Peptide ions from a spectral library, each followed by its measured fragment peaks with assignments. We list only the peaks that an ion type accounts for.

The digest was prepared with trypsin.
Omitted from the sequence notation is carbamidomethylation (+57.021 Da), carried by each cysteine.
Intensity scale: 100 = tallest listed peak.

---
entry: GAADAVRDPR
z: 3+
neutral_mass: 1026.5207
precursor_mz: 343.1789
mz: [101.072, 129.065, 143.082, 175.118, 200.105, 254.161, 255.141, 258.109, 272.171, 442.239, 713.403, 756.369, 828.441, 899.468, 970.513, 1027.530]
intensity: [10, 11, 1, 4, 2, 1, 2, 1, 100, 9, 2, 4, 5, 37, 3, 27]
label: ["a2", "b2", "int AA", "y1", "b3", "y2-H2O", "y2-NH3", "int AAD", "y2", "int DAVR", "y6", "b8", "y7", "y8", "y9", "prec"]
Match probability: 98%